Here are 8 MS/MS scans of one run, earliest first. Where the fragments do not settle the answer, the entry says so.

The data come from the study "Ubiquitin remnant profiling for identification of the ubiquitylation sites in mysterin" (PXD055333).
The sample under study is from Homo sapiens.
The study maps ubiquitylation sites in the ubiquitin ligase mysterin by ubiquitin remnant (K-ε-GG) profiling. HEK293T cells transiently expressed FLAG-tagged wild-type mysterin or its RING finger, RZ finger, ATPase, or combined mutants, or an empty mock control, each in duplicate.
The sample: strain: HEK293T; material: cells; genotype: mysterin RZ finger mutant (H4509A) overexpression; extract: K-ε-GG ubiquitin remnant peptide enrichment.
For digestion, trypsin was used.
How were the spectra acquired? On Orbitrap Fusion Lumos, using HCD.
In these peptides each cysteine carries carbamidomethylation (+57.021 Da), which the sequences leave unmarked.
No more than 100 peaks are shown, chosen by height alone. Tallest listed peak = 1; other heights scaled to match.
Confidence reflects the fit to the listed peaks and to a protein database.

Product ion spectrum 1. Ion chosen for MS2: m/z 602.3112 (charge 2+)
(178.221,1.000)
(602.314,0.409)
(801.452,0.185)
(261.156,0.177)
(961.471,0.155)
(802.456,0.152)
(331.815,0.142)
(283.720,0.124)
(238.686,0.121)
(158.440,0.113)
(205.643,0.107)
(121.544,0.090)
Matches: {"K(+114.04)CAADLGLNK": "90%"}
What each peak is: y2 = 261.156; y8 = 801.452; y9 = 961.471; p^2+ = 602.314; y8 13C = 802.456

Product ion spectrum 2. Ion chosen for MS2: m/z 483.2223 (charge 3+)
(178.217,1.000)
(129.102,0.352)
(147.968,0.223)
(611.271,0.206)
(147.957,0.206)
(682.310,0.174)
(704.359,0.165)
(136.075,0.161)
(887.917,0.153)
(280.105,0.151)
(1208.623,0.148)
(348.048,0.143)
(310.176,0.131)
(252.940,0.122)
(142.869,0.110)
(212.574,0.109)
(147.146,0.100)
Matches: {"MSYK(+114.04)AAAGEDYK": "90%"}
What each peak is: y2 = 310.176; y5 = 611.271; y6 = 682.310; y1-18 = 129.102; immonium Y = 136.075

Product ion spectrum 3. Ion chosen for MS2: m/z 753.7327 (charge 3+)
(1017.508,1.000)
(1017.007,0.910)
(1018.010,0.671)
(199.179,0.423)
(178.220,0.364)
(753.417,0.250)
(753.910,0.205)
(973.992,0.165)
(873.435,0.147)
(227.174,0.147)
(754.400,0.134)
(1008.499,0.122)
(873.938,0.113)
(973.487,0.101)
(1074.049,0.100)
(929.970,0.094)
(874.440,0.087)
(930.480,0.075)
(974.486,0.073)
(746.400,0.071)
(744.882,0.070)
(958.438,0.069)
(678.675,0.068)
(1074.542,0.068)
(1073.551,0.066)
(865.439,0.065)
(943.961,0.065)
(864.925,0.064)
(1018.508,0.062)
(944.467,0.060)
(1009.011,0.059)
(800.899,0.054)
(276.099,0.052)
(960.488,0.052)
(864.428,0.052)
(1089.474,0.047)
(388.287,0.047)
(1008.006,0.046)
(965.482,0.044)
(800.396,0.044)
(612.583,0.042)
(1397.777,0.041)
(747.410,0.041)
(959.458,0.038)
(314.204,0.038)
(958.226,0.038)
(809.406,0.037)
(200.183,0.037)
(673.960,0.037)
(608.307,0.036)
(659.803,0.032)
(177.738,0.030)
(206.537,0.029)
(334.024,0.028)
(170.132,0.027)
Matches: {"IISSIEQKEENK(+114.04)GGEDKLK": "50%", "IISSIEQK(+114.04)EENKGGEDKLK": "35%"}
Localization is not certain.
What each peak is under the best match: y3 = 388.287; y7 = 746.400; y12^2+ = 744.882; y14^2+ = 873.435; y15^2+ = 929.970; y16^2+ = 973.487; y17^2+ = 1017.007; y18^2+ = 1073.551; b2 = 227.174; b3 = 314.204; y13-17^2+ = 800.396; y14-18^2+ = 864.428; y14-17^2+ = 864.925; y17-18^2+ = 1008.006; y17-17^2+ = 1008.499; a2 = 199.179; a2 13C = 200.183; y7 13C = 747.410; y13-17^2+ 13C = 800.899; y14^2+ 13C = 873.938; y14^2+ 13C2 = 874.440; y16^2+ 13C = 973.992; y16^2+ 13C2 = 974.486; y17^2+ 13C = 1017.508; y17^2+ 13C2 = 1018.010; y17^2+ 13C3 = 1018.508; y18^2+ 13C = 1074.049; y18^2+ 13C2 = 1074.542

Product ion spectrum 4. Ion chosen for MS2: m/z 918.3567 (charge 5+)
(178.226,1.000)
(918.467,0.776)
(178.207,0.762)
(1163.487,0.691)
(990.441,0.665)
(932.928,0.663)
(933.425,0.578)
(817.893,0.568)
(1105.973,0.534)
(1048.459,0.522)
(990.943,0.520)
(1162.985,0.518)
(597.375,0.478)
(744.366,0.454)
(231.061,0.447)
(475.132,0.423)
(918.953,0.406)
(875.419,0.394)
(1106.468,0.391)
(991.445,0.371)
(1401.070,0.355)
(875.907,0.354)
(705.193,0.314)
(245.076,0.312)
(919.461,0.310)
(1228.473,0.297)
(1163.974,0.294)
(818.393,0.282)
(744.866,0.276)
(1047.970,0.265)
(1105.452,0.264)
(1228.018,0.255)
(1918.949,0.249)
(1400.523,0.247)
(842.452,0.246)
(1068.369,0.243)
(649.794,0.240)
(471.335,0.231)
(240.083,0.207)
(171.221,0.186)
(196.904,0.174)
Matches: {"VK(+114.04)LAADEDDDDDDEEDDDEDDDDDDFDDEEAEEKAPVKK": "90%"}
What each peak is: y4 = 471.335; y13^2+ = 744.366; y14^2+ = 817.893; y15^2+ = 875.419; y16^2+ = 932.928; y17^2+ = 990.441; y18^2+ = 1047.970; y19^2+ = 1105.452; y20^2+ = 1162.985; b5 = 597.375; int(DEDD) = 475.132; y13^2+ 13C = 744.866; y14^2+ 13C = 818.393; y16^2+ 13C = 933.425; y17^2+ 13C = 990.943; y17^2+ 13C2 = 991.445; y20^2+ 13C = 1163.487

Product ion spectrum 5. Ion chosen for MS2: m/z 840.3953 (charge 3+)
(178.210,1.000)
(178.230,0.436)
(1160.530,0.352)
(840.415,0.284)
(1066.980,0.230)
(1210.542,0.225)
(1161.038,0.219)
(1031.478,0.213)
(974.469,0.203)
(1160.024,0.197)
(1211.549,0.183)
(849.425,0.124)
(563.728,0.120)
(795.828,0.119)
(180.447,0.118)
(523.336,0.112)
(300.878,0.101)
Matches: {"VTGEADVEFATHEDAVAAMAK(+114.04)DK": "50%", "VTGEADVEFATHEDAVAAMAKDK(+114.04)": "10%"}
Localization is not certain.
What each peak is under the best match: y18^2+ = 1031.478; y19^2+ = 1066.980; y21^2+ = 1160.024; y22^2+ = 1210.542; y21^2+ 13C = 1160.530; y21^2+ 13C2 = 1161.038

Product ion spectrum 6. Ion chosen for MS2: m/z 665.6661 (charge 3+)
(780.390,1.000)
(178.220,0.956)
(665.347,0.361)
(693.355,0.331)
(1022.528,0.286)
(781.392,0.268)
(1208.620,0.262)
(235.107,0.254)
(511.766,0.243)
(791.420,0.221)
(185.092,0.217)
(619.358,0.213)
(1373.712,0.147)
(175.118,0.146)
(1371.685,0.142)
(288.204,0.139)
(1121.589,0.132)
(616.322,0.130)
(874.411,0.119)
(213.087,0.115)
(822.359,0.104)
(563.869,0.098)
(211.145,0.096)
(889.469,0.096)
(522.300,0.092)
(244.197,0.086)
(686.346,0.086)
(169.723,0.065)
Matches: {"DPNSPLYSVK(+114.04)SFEELR": "99%"}
What each peak is: y1 = 175.118; y2 = 288.204; y5 = 693.355; y6 = 780.390; y7 = 1022.528; y7^2+ = 511.766; y8 = 1121.589; y9 = 1208.620; y10 = 1371.685; y10^2+ = 686.346; y12^2+ = 791.420; b2 = 213.087; b8 = 874.411; a2 = 185.092; int(PL) = 211.145; int(SF) = 235.107; y6 13C = 781.392

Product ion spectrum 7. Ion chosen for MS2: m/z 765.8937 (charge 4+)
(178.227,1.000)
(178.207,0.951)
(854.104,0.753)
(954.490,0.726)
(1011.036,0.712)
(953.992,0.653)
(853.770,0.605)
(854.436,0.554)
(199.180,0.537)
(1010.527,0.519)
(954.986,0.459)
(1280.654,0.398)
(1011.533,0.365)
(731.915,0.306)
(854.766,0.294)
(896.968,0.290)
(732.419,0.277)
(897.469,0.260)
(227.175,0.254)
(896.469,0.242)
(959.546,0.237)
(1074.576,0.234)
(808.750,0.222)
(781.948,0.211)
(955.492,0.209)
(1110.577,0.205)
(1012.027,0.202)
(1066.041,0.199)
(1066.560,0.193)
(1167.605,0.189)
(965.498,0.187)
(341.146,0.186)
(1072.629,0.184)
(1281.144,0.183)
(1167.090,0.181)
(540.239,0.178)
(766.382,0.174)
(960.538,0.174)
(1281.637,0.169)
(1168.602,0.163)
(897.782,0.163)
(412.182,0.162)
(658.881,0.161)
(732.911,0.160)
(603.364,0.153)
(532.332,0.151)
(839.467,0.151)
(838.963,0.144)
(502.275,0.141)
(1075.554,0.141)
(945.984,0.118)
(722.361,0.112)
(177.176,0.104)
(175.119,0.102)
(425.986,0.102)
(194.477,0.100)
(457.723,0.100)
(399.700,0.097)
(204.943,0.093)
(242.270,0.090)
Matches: {"LLGSMPENAQIDDDVFDKINK(+114.04)AMLIR": "99%"}
What each peak is: y1 = 175.119; y4 = 532.332; y5 = 603.364; y7 = 959.546; y8 = 1072.629; y11^2+ = 731.915; y13^2+ = 838.963; y14^2+ = 896.469; y15^2+ = 953.992; y16^2+ = 1010.527; y17^2+ = 1074.576; y19^2+ = 1167.090; y21^3+ = 853.770; b2 = 227.175; b5 = 502.275; y17-17^2+ = 1066.041; a2 = 199.180; int(PEN) = 341.146; int(PENA) = 412.182; int(PENAQ) = 540.239; y11^2+ 13C = 732.419; y13^2+ 13C = 839.467; y21^3+ 13C = 854.104; y21^3+ 13C2 = 854.436; y21^3+ 13C3 = 854.766; y14^2+ 13C = 896.968; y14^2+ 13C2 = 897.469; y15^2+ 13C = 954.490; y15^2+ 13C2 = 954.986; y15^2+ 13C3 = 955.492; y16^2+ 13C = 1011.036; y16^2+ 13C2 = 1011.533; y16^2+ 13C3 = 1012.027

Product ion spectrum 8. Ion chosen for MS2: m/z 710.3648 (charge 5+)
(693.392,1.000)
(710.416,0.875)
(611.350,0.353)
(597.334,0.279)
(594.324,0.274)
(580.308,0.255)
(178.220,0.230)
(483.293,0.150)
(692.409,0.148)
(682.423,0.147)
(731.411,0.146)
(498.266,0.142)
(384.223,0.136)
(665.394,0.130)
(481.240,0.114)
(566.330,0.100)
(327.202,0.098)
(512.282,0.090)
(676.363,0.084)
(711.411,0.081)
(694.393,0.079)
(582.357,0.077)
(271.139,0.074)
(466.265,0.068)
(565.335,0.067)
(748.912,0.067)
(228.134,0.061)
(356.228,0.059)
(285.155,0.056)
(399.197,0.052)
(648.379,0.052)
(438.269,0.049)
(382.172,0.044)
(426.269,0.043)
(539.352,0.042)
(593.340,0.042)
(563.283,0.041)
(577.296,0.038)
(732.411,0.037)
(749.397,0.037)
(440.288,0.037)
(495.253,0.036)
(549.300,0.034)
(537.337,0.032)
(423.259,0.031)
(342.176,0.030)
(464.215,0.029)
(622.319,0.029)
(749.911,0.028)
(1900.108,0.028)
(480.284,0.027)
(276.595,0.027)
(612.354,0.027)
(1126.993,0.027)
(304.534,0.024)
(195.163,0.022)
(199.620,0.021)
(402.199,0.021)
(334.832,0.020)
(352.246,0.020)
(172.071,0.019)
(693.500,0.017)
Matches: {"GNVQVVIPFLTESYSSSQDPPEK(+114.04)SIPICTLK": "80%", "GNVQVVIPFLTESYSSSQDPPEKSIPICTLK(+114.04)": "5%"}
Localization is not certain.
What each peak is under the best match: y6 = 731.411; y8^2+ = 466.265; y12^2+ = 748.912; b2 = 172.071; b3 = 271.139; b4 = 399.197; b5 = 498.266; b6 = 597.334; b4-17 = 382.172; b5-17 = 481.240; b6-17 = 580.308; b7-18 = 692.409; b7-17 = 693.392; int(VQ) = 228.134; int(VQV) = 327.202; int(NVQ) = 342.176; int(VQVV) = 426.269; int(QVVI) = 440.288; b7-17 13C = 694.393; y6 13C = 732.411